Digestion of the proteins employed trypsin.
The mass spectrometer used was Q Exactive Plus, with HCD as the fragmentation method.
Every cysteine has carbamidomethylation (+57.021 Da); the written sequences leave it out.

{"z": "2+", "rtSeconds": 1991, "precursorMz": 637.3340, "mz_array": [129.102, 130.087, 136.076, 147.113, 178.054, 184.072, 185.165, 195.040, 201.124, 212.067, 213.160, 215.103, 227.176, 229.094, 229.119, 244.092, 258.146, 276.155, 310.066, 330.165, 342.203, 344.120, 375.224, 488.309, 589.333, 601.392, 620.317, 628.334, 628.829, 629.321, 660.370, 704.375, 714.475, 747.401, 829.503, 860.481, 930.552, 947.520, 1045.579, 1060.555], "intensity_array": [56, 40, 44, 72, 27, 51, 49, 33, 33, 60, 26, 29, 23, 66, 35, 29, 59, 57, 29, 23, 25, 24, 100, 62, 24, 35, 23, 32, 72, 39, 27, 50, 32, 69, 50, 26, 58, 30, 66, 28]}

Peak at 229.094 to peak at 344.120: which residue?
The separation is 115.026, consistent with aspartate (D) at residue mass 115.027.

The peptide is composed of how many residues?
11 amino acid residues.

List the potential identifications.
NNDTDLLIVEK
Reliability: almost certain
Competing matches: none close

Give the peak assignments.
y1-H2O (129.102) | y1-NH3 (130.087) | y1 (147.113) | int IV-CO (185.165) | int DL-CO (201.124) | b2-NH3 (212.067) | int IV (213.160) | int LL (227.176) | b2 (229.094) | int DL (229.119) | y2-H2O (258.146) | y2 (276.155) | int TDL (330.165) | int DLL (342.203) | b3 (344.120) | y3 (375.224) | y4 (488.309) | y5 (601.392) | precursor-H2O++ (628.334) | precursor-NH3++ (628.829) | y6 (714.475) | y7 (829.503) | y8 (930.552) | y9 (1045.579)

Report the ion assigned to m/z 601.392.
m/z 601.392 corresponds to y5, i.e. the last 5 residues (LIVEK), charge 1+.

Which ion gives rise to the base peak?
For m/z 375.224, the assignment is y3: the last 3 residues (VEK), charge 1+.